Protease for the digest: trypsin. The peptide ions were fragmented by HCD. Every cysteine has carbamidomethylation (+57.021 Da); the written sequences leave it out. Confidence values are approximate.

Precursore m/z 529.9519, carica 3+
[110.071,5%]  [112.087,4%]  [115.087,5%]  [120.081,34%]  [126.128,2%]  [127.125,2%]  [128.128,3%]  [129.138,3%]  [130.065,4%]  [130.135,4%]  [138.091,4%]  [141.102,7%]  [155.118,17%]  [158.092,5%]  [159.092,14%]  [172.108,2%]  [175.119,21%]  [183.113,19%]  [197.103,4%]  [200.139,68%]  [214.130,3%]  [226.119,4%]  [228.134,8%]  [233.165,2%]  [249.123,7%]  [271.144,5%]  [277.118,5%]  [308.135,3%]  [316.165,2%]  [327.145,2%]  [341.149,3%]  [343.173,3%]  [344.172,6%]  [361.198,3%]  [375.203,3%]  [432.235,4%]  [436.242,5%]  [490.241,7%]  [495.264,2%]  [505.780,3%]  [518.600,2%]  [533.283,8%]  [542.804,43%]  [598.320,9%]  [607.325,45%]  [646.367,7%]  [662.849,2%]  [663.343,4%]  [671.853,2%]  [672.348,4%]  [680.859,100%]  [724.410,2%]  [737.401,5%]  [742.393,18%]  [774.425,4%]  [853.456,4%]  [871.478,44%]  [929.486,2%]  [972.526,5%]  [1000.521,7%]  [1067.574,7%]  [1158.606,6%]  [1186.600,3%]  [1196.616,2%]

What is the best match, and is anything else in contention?
NLFEGRPQLTAWR, 0.99

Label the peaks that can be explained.
* 175.119 = y1
* 361.198 = y2
* 432.235 = y3
* 533.283 = y4
* 646.367 = y5
* 774.425 = y6
* 871.478 = y7
* 436.242 = y7²⁺
* 542.804 = y9²⁺
* 607.325 = y10²⁺
* 680.859 = y11²⁺
* 737.401 = y12²⁺
* 228.134 = b2
* 375.203 = b3
* 158.092 = y1-NH3
* 344.172 = y2-NH3
* 505.780 = y8-NH3²⁺
* 1067.574 = y9-NH3
* 1196.616 = y10-NH3
* 598.320 = y10-H2O²⁺
* 671.853 = y11-H2O²⁺
* 672.348 = y11-NH3²⁺
* 200.139 = a2
* 214.130 = internal GR
* 226.119 = internal PQ
* 249.123 = internal FE-CO
* 277.118 = internal FE
* 343.173 = internal EGR
* 490.241 = internal FEGR
* 112.087 = imm. R-NH3
* 120.081 = imm. F
* 159.092 = imm. W

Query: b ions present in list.
b2 and b3.

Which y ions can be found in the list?
y1, y2, y3, y4, y5, y6, y7, y9, y10, y11 and y12.